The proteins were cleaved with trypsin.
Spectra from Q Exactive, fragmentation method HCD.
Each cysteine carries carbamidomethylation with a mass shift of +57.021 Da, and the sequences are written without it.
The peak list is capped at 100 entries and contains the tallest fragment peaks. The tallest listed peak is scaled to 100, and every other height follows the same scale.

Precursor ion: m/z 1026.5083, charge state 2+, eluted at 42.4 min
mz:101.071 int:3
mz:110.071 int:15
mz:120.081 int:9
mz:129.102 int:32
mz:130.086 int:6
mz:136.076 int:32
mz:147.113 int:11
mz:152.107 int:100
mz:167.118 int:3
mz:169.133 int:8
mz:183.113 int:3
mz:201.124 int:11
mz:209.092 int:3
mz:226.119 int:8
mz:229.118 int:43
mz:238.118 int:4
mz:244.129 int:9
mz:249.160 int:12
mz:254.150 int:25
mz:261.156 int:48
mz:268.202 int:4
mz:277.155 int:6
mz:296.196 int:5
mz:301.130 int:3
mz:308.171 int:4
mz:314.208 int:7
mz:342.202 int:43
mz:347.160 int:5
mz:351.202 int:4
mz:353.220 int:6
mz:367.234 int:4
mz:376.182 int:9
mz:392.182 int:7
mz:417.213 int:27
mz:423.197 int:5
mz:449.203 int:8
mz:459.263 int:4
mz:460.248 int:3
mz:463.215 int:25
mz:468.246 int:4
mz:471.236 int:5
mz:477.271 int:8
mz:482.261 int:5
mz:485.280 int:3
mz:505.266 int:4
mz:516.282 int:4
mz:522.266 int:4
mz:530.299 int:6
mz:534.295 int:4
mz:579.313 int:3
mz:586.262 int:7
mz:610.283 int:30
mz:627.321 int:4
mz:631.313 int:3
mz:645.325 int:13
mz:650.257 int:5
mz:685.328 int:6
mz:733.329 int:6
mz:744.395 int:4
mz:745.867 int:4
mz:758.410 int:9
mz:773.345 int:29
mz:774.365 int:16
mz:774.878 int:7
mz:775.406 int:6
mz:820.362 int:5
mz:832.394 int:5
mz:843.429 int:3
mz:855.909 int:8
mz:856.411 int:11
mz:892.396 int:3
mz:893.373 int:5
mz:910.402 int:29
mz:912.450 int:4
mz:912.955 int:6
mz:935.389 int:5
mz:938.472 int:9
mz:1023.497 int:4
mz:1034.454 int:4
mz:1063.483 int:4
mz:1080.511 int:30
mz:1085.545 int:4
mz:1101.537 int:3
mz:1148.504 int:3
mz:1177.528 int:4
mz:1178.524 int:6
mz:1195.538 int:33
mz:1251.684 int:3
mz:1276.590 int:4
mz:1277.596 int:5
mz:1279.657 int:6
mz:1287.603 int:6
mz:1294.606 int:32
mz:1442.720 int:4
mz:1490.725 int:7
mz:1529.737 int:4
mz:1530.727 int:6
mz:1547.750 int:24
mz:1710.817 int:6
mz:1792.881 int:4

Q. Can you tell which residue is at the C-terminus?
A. Lysine [K].

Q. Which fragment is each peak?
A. [(147.113, "y1 +K"), (261.156, "y2 +N"), (376.182, "y3 +D"), (463.215, "y4 +S"), (610.283, "y5 +F"), (773.345, "y6 +Y"), (910.402, "y7 +H"), (1023.497, "y8 +L"), (1080.511, "y9 +G"), (1195.538, "y10 +D"), (1294.606, "y11 +V"), (1490.725, "y12 +K(+68.03)"), (745.867, "y12^2+"), (1547.750, "y13 +G"), (1710.817, "y14 +Y"), (855.909, "y14^2+"), (912.450, "y15^2+ +L"), (229.118, "b2 +LD"), (342.202, "b3 +L"), (505.266, "b4 +Y"), (758.410, "b6 +GK(+68.03)"), (1279.657, "b11"), (1442.720, "b12 +Y"), (129.102, "y1-H2O"), (130.086, "y1-NH3"), (244.129, "y2-NH3"), (892.396, "y7-H2O"), (893.373, "y7-NH3"), (1063.483, "y9-NH3"), (1177.528, "y10-H2O"), (1276.590, "y11-H2O"), (1529.737, "y13-H2O"), (1530.727, "y13-NH3"), (201.124, "a2"), (314.208, "a3"), (477.271, "a4"), (249.160, "LY-CO internal"), (254.150, "GK(+68.03) internal"), (268.202, "K(+68.03)V-CO internal"), (277.155, "LY internal"), (296.196, "K(+68.03)V internal"), (301.130, "HY internal"), (308.171, "GLH internal"), (353.220, "GK(+68.03)V internal"), (392.182, "DLY internal"), (417.213, "YGK(+68.03) internal"), (423.197, "DGLH internal"), (449.203, "DLYG internal"), (468.246, "GK(+68.03)VD internal"), (471.236, "GLHY internal"), (516.282, "YGK(+68.03)V internal"), (530.299, "LYGK(+68.03) internal"), (110.071, "Imm-H"), (120.081, "Imm-F"), (136.076, "Imm-Y"), (856.411, "y14^2+ M+1"), (912.955, "y15^2+ M+1"), (1178.524, "y10-H2O M+1"), (1277.596, "y11-H2O M+1")]

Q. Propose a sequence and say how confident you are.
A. LDLYGK(+68.03)VDGLHYFSDNK
P(correct): 99%

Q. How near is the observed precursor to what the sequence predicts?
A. Since the calculated m/z is 1026.5073, the error works out to +1.0 ppm.

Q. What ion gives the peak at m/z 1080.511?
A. m/z 1080.511, ion y9, the last 9 residues (GLHYFSDNK), charge 1+.

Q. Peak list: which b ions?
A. b2, b3, b4, b6, b11 and b12.